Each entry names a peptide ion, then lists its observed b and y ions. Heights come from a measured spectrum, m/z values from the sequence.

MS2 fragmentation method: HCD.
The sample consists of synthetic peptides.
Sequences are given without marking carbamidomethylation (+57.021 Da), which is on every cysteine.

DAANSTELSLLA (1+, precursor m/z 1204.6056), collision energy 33
```text
(187.0713 38) (b2)
(203.1390 8) (y2)
(258.1085 51) (b3)
(372.1514 100) (b4)
(459.1834 96) (b5)
(560.2311 36) (b6)
(689.2737 92) (b7)
(802.3577 53) (b8)
(889.3898 28) (b9)
(1002.4738 10) (b10)
```

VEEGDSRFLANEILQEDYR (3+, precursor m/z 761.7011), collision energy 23
```text
(175.1190 5) (y1)
(229.1183 74) (b2)
(338.1823 32) (y2)
(355.6588 8) (y5++)
(358.1609 11) (b3)
(387.1748 1) (b7++)
(412.2009 16) (y6++)
(415.1823 2) (b4)
(453.2092 12) (y3)
(460.7090 3) (b8++)
(468.7429 7) (y7++)
(517.2511 6) (b9++)
(530.2093 4) (b5)
(533.2642 2) (y8++)
(552.7697 6) (b10++)
(582.2518 33) (y4)
(590.2856 5) (y9++)
(609.7911 14) (b11++)
(625.8042 3) (y10++)
(674.3124 100) (b12++)
(710.3104 73) (y5)
(730.8544 32) (b13++)
(773.3424 3) (b7)
(787.3965 11) (b14++)
(823.3945 99) (y6)
(833.9310 1) (y13++)
(851.4258 4) (b15++)
(877.4470 13) (y14++)
(915.9471 2) (b16++)
(920.4108 4) (b8)
(934.9605 4) (y15++)
(936.4785 26) (y7)
(963.4713 26) (y16++)
(973.4605 2) (b17++)
(1027.9926 84) (y17++)
(1033.4949 9) (b9)
(1065.5211 7) (y8)
(1092.5138 15) (y18++)
(1104.5320 13) (b10)
(1179.5641 7) (y9)
(1218.5750 4) (b11)
(1250.6012 4) (y10)
(1347.6176 15) (b12)
(1363.6852 1) (y11)
(1460.7015 7) (b13)
(1510.7537 1) (y12)
(1573.7856 2) (b14)
```

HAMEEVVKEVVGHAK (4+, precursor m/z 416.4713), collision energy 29
```text
(147.1128 43) (y1)
(178.1080 12) (y3++)
(206.6188 12) (y4++)
(209.1033 24) (b2)
(218.1499 15) (y2)
(322.8625 7) (y9+++)
(340.1438 16) (b3)
(355.2088 15) (y3)
(412.2303 100) (y4)
(434.2560 41) (y8++)
(469.1864 30) (b4)
(483.7902 20) (y9++)
(511.2987 29) (y5)
(527.2553 35) (b9++)
(533.3244 15) (y10++)
(576.7896 39) (b10++)
(597.8457 8) (y11++)
(598.2289 36) (b5)
(610.3671 12) (y6)
(662.3670 8) (y12++)
(697.2974 23) (b6)
(739.4097 28) (y7)
(796.3658 17) (b7)
(867.5047 7) (y8)
```

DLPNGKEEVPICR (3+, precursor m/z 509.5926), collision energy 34
```text
(175.1190 41) (y1)
(229.1183 17) (b2)
(273.1469 48) (y4++)
(335.1496 11) (y2)
(377.6901 13) (b7++)
(387.2024 1) (y6++)
(448.2337 16) (y3)
(515.7711 3) (y8++)
(544.2819 8) (y9++)
(545.2864 100) (y4)
(601.3033 14) (y10++)
(644.3549 11) (y5)
(649.8297 40) (y11++)
(754.3730 12) (b7)
(773.3975 9) (y6)
(883.4156 6) (b8)
(902.4400 13) (y7)
(1087.5564 4) (y9)
```

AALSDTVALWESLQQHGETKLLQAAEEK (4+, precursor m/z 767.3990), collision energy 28
```text
(143.0815 34) (b2)
(147.1128 9) (y1)
(256.1656 29) (b3)
(276.1554 13) (y2)
(343.1976 11) (b4)
(405.1980 6) (y3)
(458.2245 8) (b5)
(476.2351 9) (y4)
(485.2597 2) (y13+++)
(515.3006 3) (y9++)
(547.2722 11) (y5)
(559.2722 7) (b6)
(565.8244 7) (y10++)
(608.3268 2) (y16+++)
(630.3457 3) (y11++)
(637.3375 9) (y17+++)
(658.3406 8) (b7)
(658.8564 7) (y12++)
(675.3308 14) (y6)
(680.3516 8) (y18+++)
(727.3859 17) (y13++)
(729.3777 5) (b8)
(742.3781 37) (y19+++)
(780.0728 25) (y20+++)
(788.4149 13) (y7)
(791.4152 10) (y14++)
(798.0884 4) (b22+++)
(803.7518 25) (y21+++)
(836.7746 7) (y22+++)
(842.4618 4) (b9)
(855.4445 14) (y15++)
(870.4572 6) (y23+++)
(901.4989 9) (y8)
(908.7995 4) (y24+++)
(911.9865 15) (y16++)
(937.8102 12) (y25+++)
(955.5025 64) (y17++)
(1020.0238 72) (y18++)
(1029.5939 5) (y9)
(1113.0635 100) (y19++)
(1130.6416 5) (y10)
(1169.6055 36) (y20++)
(1196.6290 7) (b22++)
(1205.1240 48) (y21++)
(1254.6583 6) (y22++)
(1305.1821 3) (y23++)
(1316.7056 7) (y12)
(1453.7645 6) (y13)
(1581.8231 2) (y14)
```

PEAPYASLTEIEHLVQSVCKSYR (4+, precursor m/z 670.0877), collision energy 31
```text
(175.1190 12) (y1)
(227.1026 77) (b2)
(298.1397 77) (b3)
(357.1736 11) (y5++)
(425.2143 4) (y3)
(450.2238 3) (y7++)
(459.5750 7) (y11+++)
(514.2531 10) (y8++)
(540.2839 7) (y13+++)
(553.3093 7) (y4)
(558.2559 6) (b5)
(563.7873 7) (y9++)
(616.9806 16) (y15+++)
(620.3293 13) (y10++)
(629.2930 13) (b6)
(654.6753 6) (y16+++)
(683.6860 9) (y17+++)
(688.8588 26) (y11++)
(707.3650 13) (y18+++)
(713.3399 19) (y5)
(716.3250 14) (b7)
(719.8461 4) (b13++)
(753.3801 22) (y12++)
(761.7194 9) (y19+++)
(776.3881 6) (b14++)
(794.0704 100) (y20+++)
(809.9221 19) (y13++)
(812.4083 14) (y6)
(817.7494 46) (y21+++)
(829.4091 6) (b8)
(874.4434 22) (y14++)
(899.4404 11) (y7)
(924.9673 57) (y15++)
(981.5093 15) (y16++)
(1025.0253 33) (y17++)
(1027.4989 7) (y8)
(1059.4993 7) (b10)
(1060.5438 31) (y18++)
(1126.5674 8) (y9)
(1142.0756 10) (y19++)
(1190.6019 5) (y20++)
(1239.6514 3) (y10)
```

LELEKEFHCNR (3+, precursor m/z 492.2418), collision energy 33
```text
(175.1190 8) (y1)
(243.1339 58) (b2)
(289.1619 8) (y2)
(293.6294 12) (y4++)
(356.2180 2) (b3)
(367.1636 10) (y5++)
(431.6849 5) (y6++)
(449.1925 44) (y3)
(485.2606 1) (b4)
(495.7323 68) (y7++)
(513.7664 1) (b8++)
(560.2537 45) (y8++)
(586.2515 44) (y4)
(613.3555 1) (b5)
(616.7957 100) (y9++)
(681.3170 55) (y10++)
(733.3198 51) (y5)
(742.3981 2) (b6)
(862.3624 47) (y6)
(990.4574 18) (y7)
(1119.5000 6) (y8)
```

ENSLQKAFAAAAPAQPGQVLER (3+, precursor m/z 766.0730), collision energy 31
```text
(175.1190 8) (y1)
(244.0928 3) (b2)
(304.1616 3) (y2)
(331.1248 3) (b3)
(399.7271 12) (y7++)
(417.2456 5) (y3)
(444.2089 1) (b4)
(463.7563 3) (y8++)
(495.2562 6) (b9++)
(516.3140 4) (y4)
(530.7747 12) (b10++)
(547.8013 29) (y10++)
(566.2933 7) (b11++)
(572.2675 3) (b5)
(583.3198 5) (y11++)
(601.8118 2) (b12++)
(644.3726 2) (y5)
(700.3624 3) (b6)
(701.3940 7) (y6)
(771.3995 5) (b7)
(798.4468 100) (y7)
(918.4680 4) (b8)
(926.5054 14) (y8)
(989.5051 5) (b9)
(997.5425 10) (y9)
(1060.5422 5) (b10)
(1061.5500 3) (b21++)
(1094.5953 67) (y10)
(1131.5793 6) (b11)
(1165.6324 5) (y11)
(1202.6165 13) (b12)
(1236.6696 2) (y12)
(1307.7067 1) (y13)
(1370.7063 1) (b14)
(1498.7649 1) (b15)
```

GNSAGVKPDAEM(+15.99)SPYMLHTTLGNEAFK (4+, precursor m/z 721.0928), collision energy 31
```text
(147.1128 80) (y1)
(172.0717 100) (b2)
(259.1037 36) (b3)
(294.1812 53) (y2)
(365.2183 36) (y3)
(494.2609 17) (y4)
(541.2729 51) (y14+++)
(559.2855 18) (y10++)
(608.3038 31) (y5)
(665.3253 41) (y6)
(778.4094 48) (y7)
(799.3802 38) (y21+++)
(811.4058 63) (y14++)
(854.9218 30) (y15++)
(863.3967 36) (b25+++)
(875.0892 20) (y24+++)
(879.4570 55) (y8)
(904.0999 25) (y25+++)
(928.4395 24) (y16++)
(980.5048 87) (y9)
(1026.4851 35) (b11)
(1117.5636 65) (y10)
(1134.5192 75) (y20++)
(1194.5515 15) (b23++)
(1230.6477 26) (y11)
```

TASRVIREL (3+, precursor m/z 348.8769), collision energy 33
```text
(132.1019 20) (y1)
(173.0921 7) (b2)
(392.7430 10) (b7++)
(393.2532 6) (y6++)
(417.2456 17) (y3)
(436.7693 60) (y7++)
(472.2878 100) (y8++)
(530.3297 27) (y4)
(629.3981 35) (y5)
```

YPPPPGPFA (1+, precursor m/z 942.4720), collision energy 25
```text
(261.1234 3) (b2)
(334.1761 1) (y3)
(358.1761 3) (b3)
(391.1976 1) (y4)
(455.2289 4) (b4)
(488.2504 7) (y5)
(552.2817 1) (b5)
(585.3031 21) (y6)
(609.3031 3) (b6)
(682.3559 100) (y7)
(706.3559 1) (b7)
(779.4086 22) (y8)
(853.4243 2) (b8)
```

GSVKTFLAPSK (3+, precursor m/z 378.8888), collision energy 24
```text
(145.0608 7) (b2)
(147.1128 14) (y1)
(166.1024 20) (y3++)
(201.6210 6) (y4++)
(234.1448 27) (y2)
(244.1292 2) (b3)
(258.1630 1) (y5++)
(310.6738 1) (b6++)
(331.1976 100) (y3)
(367.2158 1) (b7++)
(372.2242 4) (b4)
(402.2347 54) (y4)
(446.2686 7) (y8++)
(473.2718 7) (b5)
(495.8028 7) (y9++)
(515.3188 9) (y5)
(539.3188 1) (y10++)
(620.3402 53) (b6)
(662.3872 4) (y6)
(733.4243 27) (b7)
(763.4349 11) (y7)
(804.4614 2) (b8)
(891.5298 1) (y8)
```